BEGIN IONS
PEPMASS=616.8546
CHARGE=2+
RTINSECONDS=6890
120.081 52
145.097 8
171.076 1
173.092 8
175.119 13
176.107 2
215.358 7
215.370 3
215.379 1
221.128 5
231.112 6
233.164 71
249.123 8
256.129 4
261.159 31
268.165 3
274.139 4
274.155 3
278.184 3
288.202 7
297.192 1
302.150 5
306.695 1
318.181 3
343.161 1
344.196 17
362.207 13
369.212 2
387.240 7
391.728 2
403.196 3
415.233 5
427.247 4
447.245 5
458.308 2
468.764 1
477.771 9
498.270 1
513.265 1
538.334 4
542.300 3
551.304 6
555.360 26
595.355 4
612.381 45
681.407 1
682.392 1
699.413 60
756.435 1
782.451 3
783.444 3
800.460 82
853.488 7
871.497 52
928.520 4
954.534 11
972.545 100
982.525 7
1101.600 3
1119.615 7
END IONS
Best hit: LFTATSGPGLLR
Match confidence: high
Mass error: +1.8 ppm; Share of listed intensity explained: 91%; Backbone bonds with an ion: 10 of 11; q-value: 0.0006; Neutral mass: 1231.695 Da
Peak annotations:
120.081	imm F
145.097	internal-TA-CO
173.092	internal-TA
175.119	y1
221.128	internal-FT-CO
231.112	internal-FT-H2O
233.164	a2
249.123	internal-FT
256.129	internal-TAT-H2O
261.159	b2
268.165	internal-PGL
274.139	internal-TAT
288.202	y2
306.695	y6 2+
343.161	internal-TSGP
344.196	b3-H2O
362.207	b3
391.728	y8-H2O 2+
415.233	b4-H2O
427.247	y9-H2O 2+
458.308	y4
477.771	y10-H2O 2+
538.334	y5-NH3
551.304	y11-H2O 2+
555.360	y5
595.355	y6-NH3
612.381	y6
681.407	y7-H2O
682.392	y7-NH3
699.413	y7
782.451	y8-H2O
800.460	y8
853.488	y9-H2O
871.497	y9
954.534	y10-H2O
972.545	y10
1101.600	y11-H2O
1119.615	y11

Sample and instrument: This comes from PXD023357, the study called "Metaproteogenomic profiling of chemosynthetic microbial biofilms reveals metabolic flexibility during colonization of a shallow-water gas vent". Experimental condition: organism: microbial mat metagenome (Epsilon- and Gammaproteobacteria); material: filamentous microbial biofilm; setting: shallow-water marine gas vent, about 3 m depth; extract: total protein, Laemmli buffer and urea, in-gel trypsin digest; method: label-free nanoLC-MS/MS, C18, Q Exactive HF, data-dependent acquisition. The proteins underwent trypsin digestion.